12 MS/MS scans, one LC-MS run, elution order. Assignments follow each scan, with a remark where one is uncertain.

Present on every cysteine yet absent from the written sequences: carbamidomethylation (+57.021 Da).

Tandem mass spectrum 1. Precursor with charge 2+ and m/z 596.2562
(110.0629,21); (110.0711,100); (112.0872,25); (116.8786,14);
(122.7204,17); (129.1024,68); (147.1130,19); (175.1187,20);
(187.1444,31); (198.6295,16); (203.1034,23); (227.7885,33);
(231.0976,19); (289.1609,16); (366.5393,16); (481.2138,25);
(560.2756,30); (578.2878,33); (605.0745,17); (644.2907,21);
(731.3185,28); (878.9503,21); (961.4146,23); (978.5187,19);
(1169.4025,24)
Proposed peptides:
- TETESHSNMR (90%)
Ion assignments:
  175.1187 y1
  644.2907 y5
  731.3185 y6
  961.4146 y8
  481.2138 y8²⁺
  231.0976 b2
  203.1034 a2
  110.0711 immonium H
  112.0872 immonium R-NH3

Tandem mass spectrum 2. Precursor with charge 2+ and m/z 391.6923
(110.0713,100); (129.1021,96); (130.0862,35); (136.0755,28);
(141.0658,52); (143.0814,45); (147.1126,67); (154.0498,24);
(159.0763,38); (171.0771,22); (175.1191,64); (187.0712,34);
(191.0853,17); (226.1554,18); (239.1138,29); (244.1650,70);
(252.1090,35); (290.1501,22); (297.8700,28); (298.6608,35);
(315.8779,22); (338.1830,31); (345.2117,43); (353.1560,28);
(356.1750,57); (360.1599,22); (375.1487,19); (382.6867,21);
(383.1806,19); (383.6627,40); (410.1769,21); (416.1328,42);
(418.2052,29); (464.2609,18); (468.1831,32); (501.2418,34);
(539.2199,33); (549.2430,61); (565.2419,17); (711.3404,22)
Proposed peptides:
- SQHDAPK (90%)
Ion assignments:
  147.1126 y1
  244.1650 y2
  353.1560 b3
  468.1831 b4
  539.2199 b5
  129.1021 y1-H2O
  130.0862 y1-NH3
  226.1554 y2-H2O
  382.6867 p-H2O²⁺
  383.1806 p-NH3²⁺
  110.0713 immonium H

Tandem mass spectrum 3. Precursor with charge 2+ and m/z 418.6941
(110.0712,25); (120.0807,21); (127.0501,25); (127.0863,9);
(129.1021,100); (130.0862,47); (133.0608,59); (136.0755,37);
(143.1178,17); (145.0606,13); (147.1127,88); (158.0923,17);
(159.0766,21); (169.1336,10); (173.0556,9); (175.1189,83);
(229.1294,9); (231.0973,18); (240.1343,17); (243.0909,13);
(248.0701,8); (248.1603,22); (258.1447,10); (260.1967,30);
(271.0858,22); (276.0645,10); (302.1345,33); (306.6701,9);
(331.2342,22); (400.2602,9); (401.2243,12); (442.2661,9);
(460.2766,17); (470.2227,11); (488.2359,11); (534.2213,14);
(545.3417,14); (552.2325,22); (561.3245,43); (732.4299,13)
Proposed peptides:
- DCTEALK (99%)
Ion assignments:
  147.1127 y1
  260.1967 y2
  331.2342 y3
  460.2766 y4
  561.3245 y5
  276.0645 b2
  129.1021 y1-H2O
  130.0862 y1-NH3
  442.2661 y4-H2O
  248.0701 a2
  302.1345 TEA internal

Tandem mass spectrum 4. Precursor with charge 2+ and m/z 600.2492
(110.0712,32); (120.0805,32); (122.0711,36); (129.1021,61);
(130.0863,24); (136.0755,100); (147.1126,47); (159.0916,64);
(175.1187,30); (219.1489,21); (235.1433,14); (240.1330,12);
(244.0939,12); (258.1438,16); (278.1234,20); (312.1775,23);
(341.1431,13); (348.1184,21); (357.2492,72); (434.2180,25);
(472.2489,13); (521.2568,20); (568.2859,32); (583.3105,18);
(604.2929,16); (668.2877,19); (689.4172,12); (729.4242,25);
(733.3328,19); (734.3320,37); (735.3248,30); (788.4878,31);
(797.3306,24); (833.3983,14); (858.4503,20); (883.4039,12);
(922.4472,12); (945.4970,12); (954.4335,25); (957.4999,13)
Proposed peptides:
- ESWEM[Oxidation]SSAEK (99%)
Ion assignments:
  147.1126 y1
  434.2180 y4
  521.2568 y5
  668.2877 y6
  797.3306 y7
  129.1021 y1-H2O
  130.0863 y1-NH3
  258.1438 y2-H2O
  604.2929 y6-CH4SO
  733.3328 y7-CH4SO
  159.0916 immonium W

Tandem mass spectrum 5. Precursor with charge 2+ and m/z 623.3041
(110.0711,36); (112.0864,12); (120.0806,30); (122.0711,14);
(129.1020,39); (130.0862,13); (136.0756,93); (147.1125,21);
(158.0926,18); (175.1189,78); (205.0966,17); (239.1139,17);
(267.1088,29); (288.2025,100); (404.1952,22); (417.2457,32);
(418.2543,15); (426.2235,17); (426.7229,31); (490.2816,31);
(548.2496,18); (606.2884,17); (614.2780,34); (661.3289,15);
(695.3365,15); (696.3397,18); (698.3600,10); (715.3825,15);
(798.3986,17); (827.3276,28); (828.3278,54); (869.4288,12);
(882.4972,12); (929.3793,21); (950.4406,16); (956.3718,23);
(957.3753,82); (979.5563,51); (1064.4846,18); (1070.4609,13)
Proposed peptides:
- FGATAHLGSPCK (99%)
Ion assignments:
  147.1125 y1
  404.1952 y3
  548.2496 y5
  661.3289 y6
  798.3986 y7
  869.4288 y8
  205.0966 b2
  698.3600 b7
  129.1020 y1-H2O
  130.0862 y1-NH3
  110.0711 immonium H
  120.0806 immonium F

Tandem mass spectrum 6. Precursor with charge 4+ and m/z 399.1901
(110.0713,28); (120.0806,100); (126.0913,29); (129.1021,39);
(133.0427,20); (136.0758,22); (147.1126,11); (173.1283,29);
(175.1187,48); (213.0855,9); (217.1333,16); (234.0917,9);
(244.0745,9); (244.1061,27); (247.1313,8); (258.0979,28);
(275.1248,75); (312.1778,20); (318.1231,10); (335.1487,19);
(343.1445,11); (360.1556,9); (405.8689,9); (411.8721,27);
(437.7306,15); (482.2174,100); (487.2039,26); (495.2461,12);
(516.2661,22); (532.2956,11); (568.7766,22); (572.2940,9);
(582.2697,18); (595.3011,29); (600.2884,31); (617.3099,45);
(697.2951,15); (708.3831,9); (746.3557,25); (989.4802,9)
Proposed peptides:
- CTVPFDKETGFHR (99%)
Ion assignments:
  175.1187 y1
  312.1778 y2
  516.2661 y4
  617.3099 y5
  746.3557 y6
  437.7306 y7²⁺
  989.4802 y8
  495.2461 y8²⁺
  568.7766 y9²⁺
  411.8721 y10³⁺
  600.2884 y5-NH3
  244.0745 b2-H2O
  343.1445 b3-H2O
  133.0427 a1
  234.0917 a2
  360.1556 PFD internal
  110.0713 immonium H
  120.0806 immonium F

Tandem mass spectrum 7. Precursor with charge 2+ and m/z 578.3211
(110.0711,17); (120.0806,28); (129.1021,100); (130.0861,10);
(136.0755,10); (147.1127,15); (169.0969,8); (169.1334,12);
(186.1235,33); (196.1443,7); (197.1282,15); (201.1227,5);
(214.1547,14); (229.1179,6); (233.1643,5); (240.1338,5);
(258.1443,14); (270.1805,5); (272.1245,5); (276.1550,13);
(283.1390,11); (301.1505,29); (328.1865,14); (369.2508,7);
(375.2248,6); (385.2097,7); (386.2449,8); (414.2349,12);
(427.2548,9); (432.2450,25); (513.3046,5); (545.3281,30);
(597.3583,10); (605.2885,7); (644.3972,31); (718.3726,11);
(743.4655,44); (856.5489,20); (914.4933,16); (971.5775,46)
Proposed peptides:
- QLPVLSDQQK (90%)
Ion assignments:
  147.1127 y1
  605.2885 y5
  718.3726 y6
  914.4933 y8
  129.1021 y1-H2O
  130.0861 y1-NH3
  258.1443 y2-NH3
  214.1547 a2
Probably mixed in: GKDIVVLGVEK, charge 2, m/z 578.85; its peaks: b2 186.1235, y2 276.1550, b3 301.1505, y3 375.2248, b4 414.2349, y4 432.2450, b5 513.3046, y5 545.3281, y6 644.3972, y7 743.4655, y8 856.5489, y9 971.5775

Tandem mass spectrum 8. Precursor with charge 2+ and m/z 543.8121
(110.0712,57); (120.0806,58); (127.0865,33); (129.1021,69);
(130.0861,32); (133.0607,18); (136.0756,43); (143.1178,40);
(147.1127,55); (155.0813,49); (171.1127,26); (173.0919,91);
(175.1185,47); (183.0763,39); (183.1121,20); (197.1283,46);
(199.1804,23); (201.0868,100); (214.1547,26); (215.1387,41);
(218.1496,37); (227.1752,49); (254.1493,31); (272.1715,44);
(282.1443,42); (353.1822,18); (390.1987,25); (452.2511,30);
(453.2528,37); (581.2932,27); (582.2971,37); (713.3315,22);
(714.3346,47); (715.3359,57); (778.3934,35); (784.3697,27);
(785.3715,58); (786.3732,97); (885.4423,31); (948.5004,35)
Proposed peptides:
- QLTQLINEK (90%)
Ion assignments:
  147.1127 y1
  390.1987 y3
  129.1021 y1-H2O
  130.0861 y1-NH3
  453.2528 b4-H2O
  214.1547 a2

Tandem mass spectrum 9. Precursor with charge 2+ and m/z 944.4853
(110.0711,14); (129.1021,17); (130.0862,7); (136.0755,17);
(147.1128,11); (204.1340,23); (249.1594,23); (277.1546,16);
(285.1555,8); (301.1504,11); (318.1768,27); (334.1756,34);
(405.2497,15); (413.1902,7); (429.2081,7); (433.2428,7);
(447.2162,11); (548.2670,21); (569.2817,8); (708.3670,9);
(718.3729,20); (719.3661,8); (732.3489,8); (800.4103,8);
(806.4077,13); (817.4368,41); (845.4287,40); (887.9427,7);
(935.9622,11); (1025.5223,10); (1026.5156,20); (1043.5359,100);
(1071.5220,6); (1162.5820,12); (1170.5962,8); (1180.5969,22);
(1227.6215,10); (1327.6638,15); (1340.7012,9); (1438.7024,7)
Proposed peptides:
- LYGVQFHPEVGLTENGK (99%)
Ion assignments:
  147.1128 y1
  204.1340 y2
  318.1768 y3
  447.2162 y4
  548.2670 y5
  718.3729 y7
  817.4368 y8
  1043.5359 y10
  1180.5969 y11
  1327.6638 y12
  806.4077 y15²⁺
  887.9427 y16²⁺
  277.1546 b2
  334.1756 b3
  433.2428 b4
  708.3670 b6
  845.4287 b7
  1071.5220 b9
  1170.5962 b10
  1227.6215 b11
  1340.7012 b12
  129.1021 y1-H2O
  130.0862 y1-NH3
  301.1504 y3-NH3
  429.2081 y4-H2O
  800.4103 y8-NH3
  1025.5223 y10-H2O
  1026.5156 y10-NH3
  1162.5820 y11-H2O
  1438.7024 y13-NH3
  719.3661 y13-H2O²⁺
  249.1594 a2
  405.2497 a4
  935.9622 p-NH3²⁺
  285.1555 GVQ internal
  413.1902 QFH internal
  110.0711 immonium H
  136.0755 immonium Y

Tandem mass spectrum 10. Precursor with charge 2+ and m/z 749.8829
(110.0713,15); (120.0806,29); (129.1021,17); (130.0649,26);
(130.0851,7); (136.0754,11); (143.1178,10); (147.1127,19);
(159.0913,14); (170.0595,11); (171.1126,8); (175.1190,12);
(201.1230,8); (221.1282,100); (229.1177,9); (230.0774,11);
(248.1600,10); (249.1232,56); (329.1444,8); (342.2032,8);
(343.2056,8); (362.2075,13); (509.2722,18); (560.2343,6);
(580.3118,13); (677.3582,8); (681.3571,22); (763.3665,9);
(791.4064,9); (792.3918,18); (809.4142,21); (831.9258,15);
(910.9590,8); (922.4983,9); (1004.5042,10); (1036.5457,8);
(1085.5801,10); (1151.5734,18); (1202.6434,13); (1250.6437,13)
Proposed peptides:
- TFVDNIQTAFNTK (99%)
Ion assignments:
  147.1127 y1
  248.1600 y2
  362.2075 y3
  509.2722 y4
  580.3118 y5
  681.3571 y6
  809.4142 y7
  922.4983 y8
  1036.5457 y9
  1151.5734 y10
  1250.6437 y11
  249.1232 b2
  129.1021 y1-H2O
  130.0851 y1-NH3
  791.4064 y7-H2O
  792.3918 y7-NH3
  560.2343 b5-NH3
  221.1282 a2
  230.0774 DN internal
  329.1444 VDN internal
  120.0806 immonium F

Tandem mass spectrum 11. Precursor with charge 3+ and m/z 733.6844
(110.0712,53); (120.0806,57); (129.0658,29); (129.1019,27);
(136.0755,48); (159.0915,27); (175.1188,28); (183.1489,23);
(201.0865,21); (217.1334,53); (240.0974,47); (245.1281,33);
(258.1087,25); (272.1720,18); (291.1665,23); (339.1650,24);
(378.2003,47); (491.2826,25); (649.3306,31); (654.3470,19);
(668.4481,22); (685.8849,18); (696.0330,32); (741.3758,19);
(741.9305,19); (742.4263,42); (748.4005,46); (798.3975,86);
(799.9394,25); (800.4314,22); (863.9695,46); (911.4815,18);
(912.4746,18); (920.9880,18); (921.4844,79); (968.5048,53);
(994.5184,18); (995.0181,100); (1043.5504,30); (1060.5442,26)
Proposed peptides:
- EQVCSWLAEQGLGSYLSSGK (90%)
Ion assignments:
  291.1665 y3
  378.2003 y4
  491.2826 y5
  654.3470 y6
  741.3758 y7
  798.3975 y8
  911.4815 y9
  968.5048 y10
  258.1087 b2
  129.1019 y1-H2O
  240.0974 b2-H2O
  339.1650 b3-H2O
  136.0755 immonium Y
  159.0915 immonium W

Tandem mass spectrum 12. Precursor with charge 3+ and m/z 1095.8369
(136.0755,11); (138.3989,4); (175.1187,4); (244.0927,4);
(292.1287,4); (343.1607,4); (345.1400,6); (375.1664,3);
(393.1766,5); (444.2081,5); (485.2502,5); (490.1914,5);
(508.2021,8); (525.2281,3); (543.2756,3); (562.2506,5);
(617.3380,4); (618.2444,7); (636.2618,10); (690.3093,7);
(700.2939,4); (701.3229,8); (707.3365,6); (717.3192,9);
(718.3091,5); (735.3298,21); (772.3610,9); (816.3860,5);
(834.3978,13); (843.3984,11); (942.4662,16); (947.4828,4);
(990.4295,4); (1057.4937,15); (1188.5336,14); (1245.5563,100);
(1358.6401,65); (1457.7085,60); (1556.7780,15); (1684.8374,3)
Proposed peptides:
- HGFETGDFVSFSEVQGMIQLNGCQPMEIK (60%)
Ion assignments:
  617.3380 y5
  990.4295 b9
  444.2081 y7-H2O²⁺
  707.3365 y12-NH3²⁺
  772.3610 y13-H2O²⁺
Probably mixed in: AGYTDQVVIGMDVAASEFYR, charge 2, m/z 1096.52; its peaks: y1 175.1187, b3 292.1287, b4 393.1766, y3 485.2502, b5 508.2021, b6 636.2618, y5 701.3229, b7 735.3298, b8 834.3978, y7 843.3984, y8 942.4662, b9 947.4828, y9 1057.4937, y10 1188.5336, y11 1245.5563, y12 1358.6401, y13 1457.7085, y14 1556.7780, y15 1684.8374

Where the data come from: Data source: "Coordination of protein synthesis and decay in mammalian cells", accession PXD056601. The biological material was derived from Mus musculus. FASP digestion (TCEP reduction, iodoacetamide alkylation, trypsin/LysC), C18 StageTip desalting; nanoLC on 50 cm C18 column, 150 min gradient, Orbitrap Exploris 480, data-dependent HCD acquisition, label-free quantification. Protease for the digest: trypsin. For these measurements the instrument was Orbitrap Exploris 480 and fragmentation was done by HCD.